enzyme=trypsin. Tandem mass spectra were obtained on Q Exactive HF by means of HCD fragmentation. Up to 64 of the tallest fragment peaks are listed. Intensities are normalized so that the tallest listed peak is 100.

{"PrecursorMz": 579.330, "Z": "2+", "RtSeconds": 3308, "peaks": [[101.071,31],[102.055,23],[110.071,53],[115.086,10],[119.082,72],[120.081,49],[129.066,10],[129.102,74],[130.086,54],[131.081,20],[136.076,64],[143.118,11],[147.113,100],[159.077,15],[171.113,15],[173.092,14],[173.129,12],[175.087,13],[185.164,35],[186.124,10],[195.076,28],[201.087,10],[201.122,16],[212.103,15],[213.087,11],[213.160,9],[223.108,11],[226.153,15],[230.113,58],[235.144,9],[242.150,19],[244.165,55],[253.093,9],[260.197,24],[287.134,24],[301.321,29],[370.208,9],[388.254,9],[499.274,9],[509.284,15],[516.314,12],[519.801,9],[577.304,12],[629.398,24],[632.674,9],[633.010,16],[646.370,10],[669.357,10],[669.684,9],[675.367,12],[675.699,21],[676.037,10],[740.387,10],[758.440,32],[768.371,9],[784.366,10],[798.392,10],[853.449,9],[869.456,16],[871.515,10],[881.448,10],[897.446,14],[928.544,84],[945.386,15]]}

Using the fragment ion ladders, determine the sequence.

The precursor at m/z 579.330, charge 2+, has a neutral mass of 1156.645 Da.

y series (read from the C-terminus; start 19.018, water plus a proton):
y1 147.113: +128.095 = K
y2 260.197: +113.084 = L/I
y3 388.254: +128.057 = Q
y4 516.314: +128.060 = Q
y5 629.398: +113.084 = L/I
y6 758.440: +129.042 = E
y8 928.544: +170.104 = a gap consistent with A + V, or G + L/I
How far from the last y ion to MH+? 229.11 = a gap consistent with Q + T

b series, N-terminal end first, starting from the mass of a proton (1.007):
b2 230.113: +229.106 = a gap consistent with Q + T
b3 287.134: +57.021 = G

Across the two ladders, b 287.134 to the complement of y 758.440: 113.09 = L/I

Reading, N- to C-terminus: <229.106>GLELQQLK (unresolved stretches are given as masses). L is written for L/I.

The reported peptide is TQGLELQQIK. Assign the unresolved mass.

Gap 229.106 -> TQ (229.106)
The whole peptide comes to 1156.645 Da, against 1156.645 measured.

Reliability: near certain
What each peak is:
m/z 147.113: y1
m/z 928.544: y8
m/z 129.102: y1-H2O
m/z 230.113: b2
m/z 130.086: y1-NH3
m/z 758.440: y6
m/z 101.071: imm Q
m/z 260.197: y2
m/z 629.398: y5
m/z 287.134: b3
m/z 102.055: imm E
m/z 212.103: b2-H2O
m/z 516.314: y4
m/z 213.087: b2-NH3
m/z 370.208: internal LQQ
m/z 388.254: y3
m/z 519.801: y9-H2O++